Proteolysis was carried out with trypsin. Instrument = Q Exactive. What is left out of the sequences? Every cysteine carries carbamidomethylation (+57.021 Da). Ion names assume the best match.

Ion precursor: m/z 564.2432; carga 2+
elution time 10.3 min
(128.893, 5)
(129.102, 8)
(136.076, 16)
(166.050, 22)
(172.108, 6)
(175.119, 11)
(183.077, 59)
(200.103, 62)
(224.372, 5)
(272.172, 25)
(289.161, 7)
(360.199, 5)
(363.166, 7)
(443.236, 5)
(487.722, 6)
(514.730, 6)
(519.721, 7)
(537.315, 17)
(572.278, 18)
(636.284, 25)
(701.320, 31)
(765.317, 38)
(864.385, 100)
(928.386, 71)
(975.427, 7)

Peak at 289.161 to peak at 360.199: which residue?
A gap of 71.038 fits alanine (A), residue mass 71.037.

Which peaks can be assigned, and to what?
175.119 = y1+, 289.161 = y2+, 360.199 = y3+, 636.284 = y5+, 765.317 = y6+, 928.386 = y7+, 200.103 = b2+, 363.166 = b3+, 443.236 = y4-CH4SO+, 572.278 = y5-CH4SO+, 701.320 = y6-CH4SO+, 864.385 = y7-CH4SO+, 519.721 = y8-H2O++, 183.077 = b2-NH3+, 172.108 = a2+, 136.076 = imm(Y)

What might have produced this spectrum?
AQYEEM(+15.99)ANR
How sure: 99%
Other candidates: none found

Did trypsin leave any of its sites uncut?
None were missed.